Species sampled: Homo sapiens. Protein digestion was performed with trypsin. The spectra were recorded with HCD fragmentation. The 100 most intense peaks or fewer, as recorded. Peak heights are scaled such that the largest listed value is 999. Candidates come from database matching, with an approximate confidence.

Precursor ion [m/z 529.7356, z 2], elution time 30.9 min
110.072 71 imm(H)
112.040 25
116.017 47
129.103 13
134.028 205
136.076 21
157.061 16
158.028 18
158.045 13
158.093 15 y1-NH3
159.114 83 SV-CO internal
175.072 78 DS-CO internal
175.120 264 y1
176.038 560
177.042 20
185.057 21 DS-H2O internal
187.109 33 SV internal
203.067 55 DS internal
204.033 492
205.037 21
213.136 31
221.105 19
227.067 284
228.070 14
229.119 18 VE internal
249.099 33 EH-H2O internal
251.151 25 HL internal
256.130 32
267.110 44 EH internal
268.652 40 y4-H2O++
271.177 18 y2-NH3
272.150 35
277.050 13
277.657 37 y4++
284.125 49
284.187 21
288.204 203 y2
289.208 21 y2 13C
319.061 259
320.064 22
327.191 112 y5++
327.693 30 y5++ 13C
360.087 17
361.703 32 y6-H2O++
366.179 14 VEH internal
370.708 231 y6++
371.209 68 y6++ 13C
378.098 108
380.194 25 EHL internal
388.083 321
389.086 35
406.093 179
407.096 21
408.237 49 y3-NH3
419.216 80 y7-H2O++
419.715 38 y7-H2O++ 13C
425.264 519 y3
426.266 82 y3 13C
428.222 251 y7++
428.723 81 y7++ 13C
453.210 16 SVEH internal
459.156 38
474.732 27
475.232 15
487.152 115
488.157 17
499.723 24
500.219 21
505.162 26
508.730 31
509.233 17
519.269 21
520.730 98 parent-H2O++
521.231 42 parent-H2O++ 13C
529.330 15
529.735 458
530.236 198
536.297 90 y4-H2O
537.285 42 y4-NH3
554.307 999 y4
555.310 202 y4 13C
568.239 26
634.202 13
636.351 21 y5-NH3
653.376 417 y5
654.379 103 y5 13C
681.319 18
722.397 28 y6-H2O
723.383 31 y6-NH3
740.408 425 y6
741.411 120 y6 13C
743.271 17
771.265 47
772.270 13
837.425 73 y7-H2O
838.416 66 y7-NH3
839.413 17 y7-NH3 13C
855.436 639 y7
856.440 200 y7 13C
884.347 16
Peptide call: (carb)-C(cam)DSVEHLR
How sure: 0.90
Chemical formula: C41H67N15O16S | Mass error: -4.2 ppm | Taxon: Homo sapiens | Measured neutral mass: 1057.457 Da | Residues whose order the peaks leave open: none